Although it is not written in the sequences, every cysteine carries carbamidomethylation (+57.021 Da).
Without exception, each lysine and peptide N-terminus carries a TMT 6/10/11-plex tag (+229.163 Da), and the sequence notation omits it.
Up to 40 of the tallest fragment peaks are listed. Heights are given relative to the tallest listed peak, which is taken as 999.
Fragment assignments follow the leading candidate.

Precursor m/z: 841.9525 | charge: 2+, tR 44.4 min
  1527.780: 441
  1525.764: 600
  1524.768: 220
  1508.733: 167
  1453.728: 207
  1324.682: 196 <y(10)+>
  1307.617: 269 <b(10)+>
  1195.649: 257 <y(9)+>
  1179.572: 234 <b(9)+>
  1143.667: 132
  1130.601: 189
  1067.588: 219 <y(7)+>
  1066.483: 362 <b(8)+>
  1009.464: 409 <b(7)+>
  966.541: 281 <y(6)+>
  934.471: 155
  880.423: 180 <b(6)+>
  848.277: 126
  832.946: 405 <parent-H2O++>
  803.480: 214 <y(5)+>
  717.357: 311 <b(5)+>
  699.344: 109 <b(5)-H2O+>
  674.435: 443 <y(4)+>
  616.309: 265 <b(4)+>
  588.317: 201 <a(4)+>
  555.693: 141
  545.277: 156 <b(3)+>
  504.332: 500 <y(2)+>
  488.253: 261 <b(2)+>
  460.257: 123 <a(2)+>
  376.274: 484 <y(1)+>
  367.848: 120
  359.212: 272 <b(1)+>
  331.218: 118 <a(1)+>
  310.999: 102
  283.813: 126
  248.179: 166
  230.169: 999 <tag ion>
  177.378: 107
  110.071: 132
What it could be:
1. EEGATYEGIQK (99%)
Chemical formula: C68[13C]8H121N15[15N]2O25
Calculated mass: 1681.8929 Da
Precursor error: -1.4 ppm
Matched intensity: 70%
Cleavages seen: 10 of 10
Measured neutral mass: 1681.890 Da

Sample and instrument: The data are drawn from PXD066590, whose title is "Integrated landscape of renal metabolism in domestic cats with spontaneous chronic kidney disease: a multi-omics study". The sample was obtained from Felis catus. Sample details: material: kidney cortex. The digest was prepared with trypsin. The instrument was Orbitrap Fusion Lumos.